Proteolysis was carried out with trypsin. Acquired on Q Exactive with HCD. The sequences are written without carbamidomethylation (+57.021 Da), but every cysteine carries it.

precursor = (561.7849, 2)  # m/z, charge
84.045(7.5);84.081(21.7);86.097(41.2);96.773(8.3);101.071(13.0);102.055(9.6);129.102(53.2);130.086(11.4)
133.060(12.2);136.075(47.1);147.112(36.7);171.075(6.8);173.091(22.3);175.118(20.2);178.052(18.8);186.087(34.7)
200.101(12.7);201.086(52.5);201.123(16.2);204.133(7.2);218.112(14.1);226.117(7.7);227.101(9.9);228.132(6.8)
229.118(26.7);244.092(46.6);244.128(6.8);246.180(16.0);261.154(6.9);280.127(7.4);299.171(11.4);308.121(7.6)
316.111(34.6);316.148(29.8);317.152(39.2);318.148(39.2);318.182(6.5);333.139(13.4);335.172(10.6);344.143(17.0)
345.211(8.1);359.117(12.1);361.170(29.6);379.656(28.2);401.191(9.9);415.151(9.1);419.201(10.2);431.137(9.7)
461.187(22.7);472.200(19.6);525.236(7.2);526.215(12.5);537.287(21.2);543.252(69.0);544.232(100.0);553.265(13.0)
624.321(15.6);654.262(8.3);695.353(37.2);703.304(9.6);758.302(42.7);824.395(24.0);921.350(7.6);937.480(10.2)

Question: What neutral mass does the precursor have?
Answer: 1121.555 Da, which is the difference m/z − 1.00728 multiplied by 2.

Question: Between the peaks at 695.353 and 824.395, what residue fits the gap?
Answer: Observed 129.042, residue mass 129.043, matched to glutamate (E).

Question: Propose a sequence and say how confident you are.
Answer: ANLEASPHQR (very strong)

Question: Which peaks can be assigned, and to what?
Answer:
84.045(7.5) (imm E-H2O);84.081(21.7) (unknown);86.097(41.2) (imm L/I);96.773(8.3) (unknown);101.071(13.0) (imm Q);102.055(9.6) (imm E);129.102(53.2) (unknown);130.086(11.4) (unknown)
133.060(12.2) (unknown);136.075(47.1) (unknown);147.112(36.7) (unknown);171.075(6.8) (unknown);173.091(22.3) (unknown);175.118(20.2) (y1);178.052(18.8) (unknown);186.087(34.7) (b2)
200.101(12.7) (unknown);201.086(52.5) (unknown);201.123(16.2) (unknown);204.133(7.2) (unknown);218.112(14.1) (unknown);226.117(7.7) (unknown);227.101(9.9) (unknown);228.132(6.8) (unknown)
229.118(26.7) (unknown);244.092(46.6) (unknown);244.128(6.8) (unknown);246.180(16.0) (unknown);261.154(6.9) (unknown);280.127(7.4) (unknown);299.171(11.4) (b3);308.121(7.6) (unknown)
316.111(34.6) (unknown);316.148(29.8) (unknown);317.152(39.2) (unknown);318.148(39.2) (unknown);318.182(6.5) (unknown);333.139(13.4) (unknown);335.172(10.6) (unknown);344.143(17.0) (unknown)
345.211(8.1) (unknown);359.117(12.1) (unknown);361.170(29.6) (unknown);379.656(28.2) (unknown);401.191(9.9) (unknown);415.151(9.1) (unknown);419.201(10.2) (unknown);431.137(9.7) (unknown)
461.187(22.7) (unknown);472.200(19.6) (unknown);525.236(7.2) (unknown);526.215(12.5) (unknown);537.287(21.2) (y4);543.252(69.0) (unknown);544.232(100.0) (unknown);553.265(13.0) (prec-NH3^2)
624.321(15.6) (y5);654.262(8.3) (unknown);695.353(37.2) (y6);703.304(9.6) (unknown);758.302(42.7) (unknown);824.395(24.0) (y7);921.350(7.6) (unknown);937.480(10.2) (y8)

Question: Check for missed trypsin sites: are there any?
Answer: No missed cleavages.

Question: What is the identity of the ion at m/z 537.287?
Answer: m/z 537.287 is labelled y4, which refers to the last 4 residues (PHQR), charge 1+.